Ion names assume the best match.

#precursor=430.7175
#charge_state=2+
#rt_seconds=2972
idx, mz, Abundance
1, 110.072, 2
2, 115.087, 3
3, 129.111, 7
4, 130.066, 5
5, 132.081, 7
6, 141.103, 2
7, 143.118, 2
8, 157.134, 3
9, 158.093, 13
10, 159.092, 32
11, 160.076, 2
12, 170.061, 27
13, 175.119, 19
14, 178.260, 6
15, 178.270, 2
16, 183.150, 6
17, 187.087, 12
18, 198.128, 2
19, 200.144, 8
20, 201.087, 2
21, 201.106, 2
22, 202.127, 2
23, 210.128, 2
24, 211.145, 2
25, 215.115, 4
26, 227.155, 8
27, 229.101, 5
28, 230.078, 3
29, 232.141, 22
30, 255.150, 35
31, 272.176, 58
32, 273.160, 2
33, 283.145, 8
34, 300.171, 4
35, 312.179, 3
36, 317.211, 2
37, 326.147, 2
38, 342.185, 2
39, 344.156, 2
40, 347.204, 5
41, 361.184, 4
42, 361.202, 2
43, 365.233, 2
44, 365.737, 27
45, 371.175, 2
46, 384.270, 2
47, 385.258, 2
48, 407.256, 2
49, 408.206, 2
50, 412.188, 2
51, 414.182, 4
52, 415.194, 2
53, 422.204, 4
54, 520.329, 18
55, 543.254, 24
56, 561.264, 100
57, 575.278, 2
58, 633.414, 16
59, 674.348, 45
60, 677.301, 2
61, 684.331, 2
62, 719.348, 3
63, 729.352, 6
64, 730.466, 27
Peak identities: y1 at 175.119; y2 at 232.141; y3 at 361.184; y5 at 561.264; y6 at 674.348; b2 at 300.171; y1-NH3 at 158.093; y2-NH3 at 215.115; y3-NH3 at 344.156; y4-NH3 at 415.194; y5-H2O at 543.254; a2 at 272.176; precursor-NH3²⁺ at 422.204; internal EA at 201.087; immonium W at 159.092
Proposed peptide: WIEAEGR
Estimated probability: 98%
Formula: C38H57N11O12
Calculated mass: 859.4188 Da
Error: +1.9 ppm
Share of listed intensity explained: 53%
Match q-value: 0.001
Source protein: Succinate-semialdehyde dehydrogenase protein (gabDc, Q2K175)
Position in protein: 19-25
Species: Rhizobium etli
Neutral mass: 859.420 Da

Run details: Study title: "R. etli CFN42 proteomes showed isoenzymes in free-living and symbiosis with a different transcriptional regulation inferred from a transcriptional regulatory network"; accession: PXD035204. The specimen is from Rhizobium etli CFN 42. Sample details: strain: CFN42; material: free-living cells; setting: free-living culture; time: 6 h growth; medium: minimal medium with ammonium chloride and succinate. The protease used was trypsin. Note that the data were acquired on LTQ with HCD fragmentation.